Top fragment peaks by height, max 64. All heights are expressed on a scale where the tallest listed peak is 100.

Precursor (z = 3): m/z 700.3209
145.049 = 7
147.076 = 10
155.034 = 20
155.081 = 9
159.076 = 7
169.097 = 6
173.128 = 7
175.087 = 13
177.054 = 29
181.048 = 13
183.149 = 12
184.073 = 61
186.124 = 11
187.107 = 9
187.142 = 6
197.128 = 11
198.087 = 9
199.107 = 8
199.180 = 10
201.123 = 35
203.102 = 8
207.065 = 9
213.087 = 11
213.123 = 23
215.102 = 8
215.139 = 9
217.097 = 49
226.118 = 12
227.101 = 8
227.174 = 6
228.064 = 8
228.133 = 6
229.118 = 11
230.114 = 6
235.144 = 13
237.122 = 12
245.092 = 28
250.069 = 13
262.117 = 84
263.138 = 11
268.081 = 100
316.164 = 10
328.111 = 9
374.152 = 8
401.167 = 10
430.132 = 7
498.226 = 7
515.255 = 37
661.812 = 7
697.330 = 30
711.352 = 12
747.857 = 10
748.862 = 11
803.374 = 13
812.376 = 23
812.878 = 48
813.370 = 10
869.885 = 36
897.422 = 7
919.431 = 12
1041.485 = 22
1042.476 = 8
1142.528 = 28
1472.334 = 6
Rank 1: FNVDETAYTGSWGRPQRD [highly likely]
Molecular formula: C91H131N27O31 | Precursor mass error: -4.6 ppm | Matched intensity: 32% | Bond coverage: 7 of 17 | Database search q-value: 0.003 | Observed mass: 2097.941 Da | Cleavage: one end was not made by the enzyme | Stretches of unproven order: F1-N2, Y8-R14, P15-D18
Annotated peaks: y4 (515.255) | y11++ (661.812) | y12++ (697.330) | y13++ (747.857) | y14++ (812.376) | y15++ (869.885) | y16++ (919.431) | b2 (262.117) | y4-NH3 (498.226) | y6-NH3 (711.352) | y7-NH3 (897.422) | y9-NH3 (1041.485) | y10-NH3 (1142.528) | y14-H2O++ (803.374) | b2-NH3 (245.092)

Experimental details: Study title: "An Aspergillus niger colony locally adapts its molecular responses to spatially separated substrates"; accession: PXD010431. The origin of the sample is Aspergillus niger. The protease used was trypsin. Acquisition was done on Q Exactive.